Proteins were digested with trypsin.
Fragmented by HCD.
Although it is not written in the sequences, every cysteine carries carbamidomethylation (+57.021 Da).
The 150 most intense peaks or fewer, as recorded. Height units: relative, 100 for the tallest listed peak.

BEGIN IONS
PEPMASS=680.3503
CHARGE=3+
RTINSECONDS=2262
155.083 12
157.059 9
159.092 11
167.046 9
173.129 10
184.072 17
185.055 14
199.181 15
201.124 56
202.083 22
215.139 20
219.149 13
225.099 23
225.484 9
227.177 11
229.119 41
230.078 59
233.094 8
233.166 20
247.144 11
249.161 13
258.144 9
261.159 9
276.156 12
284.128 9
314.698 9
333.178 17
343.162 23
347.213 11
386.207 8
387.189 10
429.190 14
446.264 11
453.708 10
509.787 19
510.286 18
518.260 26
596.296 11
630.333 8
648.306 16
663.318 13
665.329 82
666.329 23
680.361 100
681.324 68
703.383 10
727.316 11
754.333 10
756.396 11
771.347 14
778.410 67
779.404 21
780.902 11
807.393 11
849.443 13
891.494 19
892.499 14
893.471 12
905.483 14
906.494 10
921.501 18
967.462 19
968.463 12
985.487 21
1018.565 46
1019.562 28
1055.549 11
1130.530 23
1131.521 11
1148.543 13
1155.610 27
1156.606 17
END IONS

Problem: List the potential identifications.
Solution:
#1 NDIYQHLTYIIFNQEK (very strong)

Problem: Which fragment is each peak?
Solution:
665.329	y5
778.410	y6
230.078	b2
201.124	int(DI-CO)
229.119	int(DI)
1155.610	y9
518.260	y4
666.329	y5 13C
343.162	b3
1130.530	b9-H2O
202.083	a2
985.487	b8
233.166	int(IF-CO)
215.139	int(LT)
891.494	y7
967.462	b8-H2O
1156.606	y9 13C
648.306	y5-NH3
199.181	int(II-CO)
771.347	b6
429.190	int(YQH)
892.499	y7 13C
905.483	y14^2
1148.543	b9
968.463	b8-H2O 13C
276.156	y2
227.177	int(II)
387.189	y3-NH3
703.383	y11^2
258.144	y2-H2O
261.159	int(IF)
386.207	y3-H2O

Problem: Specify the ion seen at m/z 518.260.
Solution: The ion y4 gives the peak at m/z 518.260; it corresponds to the last 4 residues (NQEK), charge 1+.

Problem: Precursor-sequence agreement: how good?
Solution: The theoretical m/z is 680.3459, which gives an error of +6.4 ppm.

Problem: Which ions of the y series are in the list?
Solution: y2, y4, y5, y6, y7, y9, y11 and y14.

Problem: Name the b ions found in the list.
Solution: b2, b3, b6, b8 and b9.